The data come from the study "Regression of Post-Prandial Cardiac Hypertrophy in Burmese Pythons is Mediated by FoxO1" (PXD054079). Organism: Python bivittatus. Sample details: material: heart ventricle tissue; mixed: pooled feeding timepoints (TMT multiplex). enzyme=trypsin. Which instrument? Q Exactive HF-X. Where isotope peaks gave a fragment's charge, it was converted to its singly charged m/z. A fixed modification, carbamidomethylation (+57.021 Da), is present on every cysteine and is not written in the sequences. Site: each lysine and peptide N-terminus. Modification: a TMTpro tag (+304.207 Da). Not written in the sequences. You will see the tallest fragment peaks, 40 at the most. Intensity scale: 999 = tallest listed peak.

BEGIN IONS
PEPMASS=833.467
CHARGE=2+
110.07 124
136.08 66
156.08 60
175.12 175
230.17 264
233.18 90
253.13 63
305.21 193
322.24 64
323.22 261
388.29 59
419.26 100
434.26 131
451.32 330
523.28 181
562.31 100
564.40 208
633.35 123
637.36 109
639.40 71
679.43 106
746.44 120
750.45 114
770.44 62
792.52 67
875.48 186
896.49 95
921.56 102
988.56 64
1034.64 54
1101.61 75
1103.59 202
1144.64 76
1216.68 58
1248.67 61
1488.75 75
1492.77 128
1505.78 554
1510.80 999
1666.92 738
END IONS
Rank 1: NFALLGVGTGQER
Est. probability: 0.90
Competing matches: none
PTMs: only the fixed ones; Chemical formula: C67[13C]7H121N19[15N]2O22; Calculated mass: 1664.9171 Da; Matched intensity: 11%; Cleavages seen: 4 of 12; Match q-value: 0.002; Protein match: Ubiquitin-like modifier-activating enzyme 6 (UBA6, A0A9F2KUC4)
What each peak is:
175.12 y1
419.26 b1
637.36 b3
750.45 b4
1216.68 b10-H2O
305.21 intact tag